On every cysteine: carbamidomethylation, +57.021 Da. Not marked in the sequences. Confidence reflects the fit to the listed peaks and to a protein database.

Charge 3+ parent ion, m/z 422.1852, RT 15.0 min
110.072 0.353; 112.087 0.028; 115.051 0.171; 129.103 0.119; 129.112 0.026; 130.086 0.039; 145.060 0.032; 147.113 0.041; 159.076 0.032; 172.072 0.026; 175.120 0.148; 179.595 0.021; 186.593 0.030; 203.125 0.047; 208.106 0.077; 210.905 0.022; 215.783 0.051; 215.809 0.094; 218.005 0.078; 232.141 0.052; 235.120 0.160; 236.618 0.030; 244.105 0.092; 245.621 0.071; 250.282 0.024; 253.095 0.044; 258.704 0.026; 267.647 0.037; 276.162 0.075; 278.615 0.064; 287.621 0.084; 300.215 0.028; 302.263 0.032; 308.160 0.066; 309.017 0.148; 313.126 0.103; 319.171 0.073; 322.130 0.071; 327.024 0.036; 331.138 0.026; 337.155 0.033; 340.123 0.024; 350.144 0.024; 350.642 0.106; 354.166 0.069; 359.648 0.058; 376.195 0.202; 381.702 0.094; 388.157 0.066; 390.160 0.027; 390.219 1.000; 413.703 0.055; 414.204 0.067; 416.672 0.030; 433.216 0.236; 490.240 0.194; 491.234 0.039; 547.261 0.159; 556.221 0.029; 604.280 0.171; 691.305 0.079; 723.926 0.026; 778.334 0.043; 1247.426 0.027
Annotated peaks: 110.07 = imm(H); 112.09 = imm(R-NH3); 115.05 = GG internal; 145.06 = SG internal; 172.07 = GGG internal; 175.12 = y1; 179.60 = y4-H2O²⁺; 186.59 = b3²⁺; 208.11 = y5-H2O²⁺; 232.14 = y2; 235.12 = b2; 236.62 = y6-H2O²⁺; 244.11 = b4²⁺; 245.62 = y6²⁺; 253.10 = HD internal; 278.62 = b5-H2O²⁺; 287.62 = b5²⁺; 319.17 = y3; 322.13 = b6-H2O²⁺; 331.14 = b6²⁺; 337.16 = y9-H2O²⁺; 340.12 = HDS internal; 350.14 = PHD internal; 350.64 = b7-H2O²⁺; 354.17 = b3-H2O; 359.65 = b7²⁺; 376.20 = y4; 388.16 = b8²⁺; 416.67 = b9²⁺; 433.22 = y5; 490.24 = y6; 547.26 = y7; 556.22 = b5-H2O; 604.28 = y8; 691.31 = y9; 778.33 = y10
Peptide call: HPHDSSGGGGGSGR 99%
Mods: none
Chemical formula: C48H73N21O20
Calculated monoisotopic mass: 1263.5341 Da
Explained intensity: 56%
Source protein: ENTH domain-containing protein (Esi_0279_0032, D7FUU7)
Residues: 177-190
Organism: Ectocarpus siliculosus

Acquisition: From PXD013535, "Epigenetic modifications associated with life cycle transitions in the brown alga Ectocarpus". Source organism: Ectocarpus siliculosus. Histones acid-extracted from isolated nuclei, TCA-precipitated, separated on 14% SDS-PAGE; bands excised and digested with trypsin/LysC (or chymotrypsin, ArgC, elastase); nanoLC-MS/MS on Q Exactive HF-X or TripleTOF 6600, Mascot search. Sample conditions: strain: Ec32; material: histones from isolated nuclei; extract: acid-extracted histones, SDS-PAGE gel band, protease digest. Peptides were generated by digestion with trypsin. The fragmentation method was HCD, and the measurements were made on Q Exactive HF-X.